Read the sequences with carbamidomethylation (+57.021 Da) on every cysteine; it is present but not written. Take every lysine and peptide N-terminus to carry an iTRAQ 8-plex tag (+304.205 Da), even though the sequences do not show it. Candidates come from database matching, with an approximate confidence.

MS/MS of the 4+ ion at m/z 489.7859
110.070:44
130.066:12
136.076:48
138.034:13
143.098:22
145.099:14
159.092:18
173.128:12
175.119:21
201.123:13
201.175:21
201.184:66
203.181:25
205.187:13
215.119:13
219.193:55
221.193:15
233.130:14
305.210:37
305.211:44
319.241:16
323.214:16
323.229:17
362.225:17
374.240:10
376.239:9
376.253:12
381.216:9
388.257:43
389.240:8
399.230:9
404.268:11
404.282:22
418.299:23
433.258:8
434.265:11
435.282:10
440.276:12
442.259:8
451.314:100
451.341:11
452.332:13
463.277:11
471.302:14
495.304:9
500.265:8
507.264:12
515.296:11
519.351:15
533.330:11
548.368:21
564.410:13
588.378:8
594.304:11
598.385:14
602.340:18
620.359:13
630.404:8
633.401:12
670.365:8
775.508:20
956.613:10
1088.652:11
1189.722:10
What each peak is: 175.119 = y1 +R; 775.508 = y4 +PAK; 388.257 = y4++; 495.304 = y6++ +VD; 1088.652 = y7 +V; 1189.722 = y8 +T; 404.282 = b1 +V; 533.330 = b2 +E; 620.359 = b3 +S; 602.340 = b3-H2O; 305.211 = cleaved tag
Proposed peptides:
1. VESFTVVDPAKR (confident, 99%)
PTMs: only the fixed ones | Monoisotopic mass: 1955.1301 Da | Mass error: -8.0 ppm | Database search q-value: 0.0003 | Observed mass: 1955.114 Da

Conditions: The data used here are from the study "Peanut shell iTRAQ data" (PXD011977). The biological material was derived from Arachis hypogaea. Sample details: run type: fraction series; material: shell; extract: high-pH reversed-phase peptide fraction; itraq channels: mixed treatment conditions. The proteins had been digested by trypsin. The mass spectrometer was TripleTOF 5600.